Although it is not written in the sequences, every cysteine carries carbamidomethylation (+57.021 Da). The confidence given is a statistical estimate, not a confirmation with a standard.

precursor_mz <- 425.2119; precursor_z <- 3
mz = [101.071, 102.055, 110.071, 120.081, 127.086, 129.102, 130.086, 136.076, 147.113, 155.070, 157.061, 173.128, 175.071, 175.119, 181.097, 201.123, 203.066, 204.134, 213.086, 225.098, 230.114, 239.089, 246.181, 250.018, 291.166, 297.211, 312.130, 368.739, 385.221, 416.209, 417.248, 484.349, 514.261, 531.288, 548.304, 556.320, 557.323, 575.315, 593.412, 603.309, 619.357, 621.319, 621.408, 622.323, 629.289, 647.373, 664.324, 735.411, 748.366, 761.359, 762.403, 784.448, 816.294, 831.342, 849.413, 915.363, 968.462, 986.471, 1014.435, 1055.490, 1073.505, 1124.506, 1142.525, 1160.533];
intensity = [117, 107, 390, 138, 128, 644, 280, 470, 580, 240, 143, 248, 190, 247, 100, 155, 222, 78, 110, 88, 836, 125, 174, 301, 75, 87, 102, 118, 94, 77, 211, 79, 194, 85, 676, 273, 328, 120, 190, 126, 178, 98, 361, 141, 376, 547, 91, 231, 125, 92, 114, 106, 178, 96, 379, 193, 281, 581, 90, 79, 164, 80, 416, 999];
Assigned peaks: 147.113: y1 +K | 246.181: y2 +V | 173.128: y3++ +V | 748.366: y6 +NCE | 849.413: y7 +T | 986.471: y8 +H | 1073.505: y9 +S | 1160.533: y10 +S | 201.123: b2 +IS | 129.102: y1-H2O | 130.086: y1-NH3 | 416.209: y7-H2O++ | 968.462: y8-H2O | 1055.490: y9-H2O | 1142.525: y10-H2O | 312.130: int. SSH | 102.055: Imm-E | 110.071: Imm-H
Assignment: ISSHTNCEVVK (confident, 99%)
Mods: only the fixed ones
Error: +0.5 ppm
Order not fixed by the main ion series: N6-E8

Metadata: Derived from Nicotiana benthamiana. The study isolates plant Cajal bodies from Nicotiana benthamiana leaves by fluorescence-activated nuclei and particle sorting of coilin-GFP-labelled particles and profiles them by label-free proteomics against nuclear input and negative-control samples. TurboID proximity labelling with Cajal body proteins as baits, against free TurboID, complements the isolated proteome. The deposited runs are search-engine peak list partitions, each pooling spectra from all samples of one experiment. Sample details: material: leaf nuclear fractions and isolated Cajal bodies; extract: fluorescence-activated sorted nuclei and particles, crosslink reversed; method: label-free, Orbitrap Exploris 480, top20 HCD; pooled peak list. Cleaved with trypsin. Fragment peaks have been charge-reduced to 1+ wherever their charge could be determined.